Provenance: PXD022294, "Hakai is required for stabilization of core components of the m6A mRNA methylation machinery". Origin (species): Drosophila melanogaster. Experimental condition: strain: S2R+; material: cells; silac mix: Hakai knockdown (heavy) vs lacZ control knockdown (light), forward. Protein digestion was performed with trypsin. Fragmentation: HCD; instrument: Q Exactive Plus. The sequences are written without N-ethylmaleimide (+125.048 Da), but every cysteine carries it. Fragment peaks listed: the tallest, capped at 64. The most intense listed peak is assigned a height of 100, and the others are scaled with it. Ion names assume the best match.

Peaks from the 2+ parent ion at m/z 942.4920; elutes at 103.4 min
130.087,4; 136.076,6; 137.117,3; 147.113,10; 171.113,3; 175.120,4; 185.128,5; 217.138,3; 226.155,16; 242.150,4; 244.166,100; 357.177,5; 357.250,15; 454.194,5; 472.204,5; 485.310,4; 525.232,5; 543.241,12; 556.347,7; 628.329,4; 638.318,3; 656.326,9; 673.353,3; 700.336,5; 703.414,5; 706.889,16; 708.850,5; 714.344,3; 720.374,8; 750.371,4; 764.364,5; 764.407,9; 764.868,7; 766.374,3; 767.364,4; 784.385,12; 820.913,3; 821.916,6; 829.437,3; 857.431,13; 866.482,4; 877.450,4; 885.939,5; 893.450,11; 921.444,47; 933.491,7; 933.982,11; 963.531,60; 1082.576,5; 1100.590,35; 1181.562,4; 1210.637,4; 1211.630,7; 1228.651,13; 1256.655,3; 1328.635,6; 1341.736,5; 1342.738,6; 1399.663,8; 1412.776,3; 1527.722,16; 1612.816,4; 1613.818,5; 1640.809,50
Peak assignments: 244.166 -> y(2), 963.531 -> y(8), 1640.809 -> b(15), 921.444 -> b(9), 1100.590 -> y(9), 1527.722 -> b(14), 226.155 -> y(2)-H2O, 706.889 -> y(12)(2+), 357.250 -> y(3), 857.431 -> y(15)(2+), 1228.651 -> y(10), 784.385 -> b(8), 543.241 -> b(6), 933.982 -> prec-NH3(2+), 893.450 -> a(9), 147.113 -> y(1), 656.326 -> b(7), 764.407 -> y(13)(2+), 720.374 -> internal PYFAQL, 1399.663 -> b(13), 556.347 -> y(5), 1211.630 -> y(10)-NH3, 933.491 -> prec-H2O(2+), 764.868 -> b(14)(2+) iso1, 1328.635 -> b(12), 136.076 -> immonium Y, 821.916 -> y(14)(2+), 1342.738 -> y(11) iso1, 764.364 -> b(14)(2+), 472.204 -> b(5), 703.414 -> y(6), 454.194 -> b(5)-H2O, 185.128 -> internal AL, 700.336 -> b(13)(2+), 357.177 -> b(4), 1613.818 -> a(15) iso1, 525.232 -> b(6)-H2O, 1341.736 -> y(11), 885.939 -> y(16)(2+), 628.329 -> a(7), 1181.562 -> b(11), 866.482 -> y(7), 767.364 -> b(8)-NH3, 1612.816 -> a(15), 485.310 -> y(4), 130.087 -> y(1)-NH3, 242.150 -> b(3), 638.318 -> b(7)-H2O, 820.913 -> b(15)(2+), 1412.776 -> y(12), 171.113 -> b(2), 766.374 -> b(8)-H2O
Ranking:
  LGADDALQHPYFAQLPK: almost certain, 99%
Elemental formula: C87H130N22O25 | Calculated mass: 1882.9577 Da | Error: +6.2 ppm | Backbone bonds with an ion: 16 of 16 | Measured neutral mass: 1882.969 Da